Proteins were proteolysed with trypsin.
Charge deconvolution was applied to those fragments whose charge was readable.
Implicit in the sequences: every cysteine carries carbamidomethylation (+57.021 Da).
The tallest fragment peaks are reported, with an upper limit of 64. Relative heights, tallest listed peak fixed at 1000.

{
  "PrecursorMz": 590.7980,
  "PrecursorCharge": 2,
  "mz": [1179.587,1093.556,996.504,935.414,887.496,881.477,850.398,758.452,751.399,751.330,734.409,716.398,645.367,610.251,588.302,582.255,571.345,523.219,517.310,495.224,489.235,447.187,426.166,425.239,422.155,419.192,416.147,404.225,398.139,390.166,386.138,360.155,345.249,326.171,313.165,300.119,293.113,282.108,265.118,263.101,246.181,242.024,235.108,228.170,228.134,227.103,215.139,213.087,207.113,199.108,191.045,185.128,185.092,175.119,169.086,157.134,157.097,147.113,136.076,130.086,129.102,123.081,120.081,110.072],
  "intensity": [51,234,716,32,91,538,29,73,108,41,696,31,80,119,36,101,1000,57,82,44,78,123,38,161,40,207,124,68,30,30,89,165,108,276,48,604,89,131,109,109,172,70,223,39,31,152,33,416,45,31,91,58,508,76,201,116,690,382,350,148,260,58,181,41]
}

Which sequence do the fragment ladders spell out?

Precursor neutral mass is 1179.581 Da (m/z 590.7980, charge state 2+).

y ladder from the C-terminus, baseline water + proton = 19.018:
y1 147.113: +128.095 = K
y2 246.181: +99.068 = V
y3 345.249: +99.068 = V
y5 571.345: +226.096 = a mass that would fit E + P
y6 734.409: +163.064 = Y
y7 881.477: +147.068 = F
y8 996.504: +115.027 = D
y9 1093.556: +97.052 = P
MH+ exceeds the last y ion by 87.03, corresponding to S

b ladder from the N-terminus, baseline proton = 1.007:
b2 185.092: +184.085 = a mass that would fit P + S
b3 300.119: +115.027 = D
b4 447.187: +147.068 = F
b5 610.251: +163.064 = Y
b? 935.414: +325.163 = a stretch of undetermined residues
Delta (MH+ - H2O - last b): 227.16 = a mass that would fit K + V

Sequence with mass gaps: SPDFY{226.096}VVK.

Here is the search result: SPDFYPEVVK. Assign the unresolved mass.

The gap of 226.096 is PE, calculated 226.095.
The whole peptide comes to 1179.581 Da, against 1179.581 measured.

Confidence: secure
Peaks accounted for:
ion	m/z
F immonium	120.08
y1-H2O	129.10
y1-NH3	130.09
Y immonium	136.08
y1	147.11
a2	157.10
b2	185.09
internal PE-CO	199.11
internal PD	213.09
internal PE	227.10
y2-H2O	228.17
internal DF-CO	235.11
y2	246.18
internal DF	263.10
b3-H2O	282.11
b3	300.12
internal PEV	326.17
y3	345.25
internal PDF	360.16
internal YPE	390.17
a4	419.19
internal PEVV	425.24
internal DFY	426.17
b4	447.19
internal YPEV	489.24
internal PDFY	523.22
y5	571.35
a5	582.26
b5	610.25
y6-H2O	716.40
y6	734.41
y7	881.48
b8	935.41
y8	996.50
y9	1093.56